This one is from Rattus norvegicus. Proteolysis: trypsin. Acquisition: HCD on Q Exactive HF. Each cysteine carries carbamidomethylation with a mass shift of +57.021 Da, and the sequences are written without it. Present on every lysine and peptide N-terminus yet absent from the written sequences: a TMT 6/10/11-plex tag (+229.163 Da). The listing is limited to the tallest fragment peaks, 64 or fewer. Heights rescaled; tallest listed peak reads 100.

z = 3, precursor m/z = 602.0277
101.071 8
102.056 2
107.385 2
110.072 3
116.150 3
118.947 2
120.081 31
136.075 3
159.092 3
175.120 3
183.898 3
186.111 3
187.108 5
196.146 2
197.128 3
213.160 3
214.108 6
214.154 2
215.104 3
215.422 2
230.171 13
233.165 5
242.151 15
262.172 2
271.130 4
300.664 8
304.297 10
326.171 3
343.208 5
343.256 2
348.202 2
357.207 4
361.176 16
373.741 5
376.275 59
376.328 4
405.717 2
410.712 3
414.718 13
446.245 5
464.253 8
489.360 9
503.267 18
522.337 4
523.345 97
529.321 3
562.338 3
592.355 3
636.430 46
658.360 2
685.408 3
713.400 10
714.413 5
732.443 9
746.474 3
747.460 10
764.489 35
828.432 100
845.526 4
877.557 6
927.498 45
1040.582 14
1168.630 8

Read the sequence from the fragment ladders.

At charge 3+, a precursor m/z of 602.0277 gives a neutral mass of 1803.061 Da.

Take water plus a proton (19.018) as the start and read the y series from the C-terminus:
y1 376.275: +357.257 = K(+229.16)
y2 523.345: +147.070 = F
y3 636.430: +113.085 = L/I
y4 764.489: +128.059 = Q
y5 877.557: +113.068 = L/I
From: last y ion; to: whole peptide (MH+); difference: 926.51 = an unread stretch

From the N-terminus, the b series, with one proton (1.007) as its origin:
b2 446.245: +445.238 = a gap (could be D + T, or E + S, after taking off the terminal +229.16, in either order)
b3 503.267: +57.022 = G
b5 713.400: +210.133 = a gap (could be L/I + P, in either order)
b6 828.432: +115.032 = D
b7 927.498: +99.066 = V
b8 1040.582: +113.084 = L/I
b9 1168.630: +128.048 = Q
Whole peptide (MH+, less water) minus the last b ion: 617.43 = an unread stretch

That gives [445.238]G[210.133]DVLQLFK; these steps do not settle the rest. L stands for leucine or isoleucine, which have the same mass.

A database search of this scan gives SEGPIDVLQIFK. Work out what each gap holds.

445.238: [TMT6plex]-SE, 445.238 by calculation
210.133: PI, 210.137 by calculation
Its calculated mass is 1803.055 Da, and the precursor gives 1803.061.

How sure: 99%
Peak labels: {"101.071": "imm. Q", "102.056": "imm. E", "120.081": "imm. F", "187.108": "int DV-CO", "213.160": "int VL", "214.154": "int LQ-CO", "215.104": "int DV", "230.171": "intact tag", "242.151": "int LQ", "262.172": "y2++", "326.171": "int PID", "376.275": "y1", "446.245": "b2", "503.267": "b3", "523.345": "y2", "636.430": "y3", "685.408": "a5", "713.400": "b5", "746.474": "y4-H2O", "747.460": "y4-NH3", "764.489": "y4", "828.432": "b6", "877.557": "y5", "927.498": "b7", "1040.582": "b8", "1168.630": "b9"}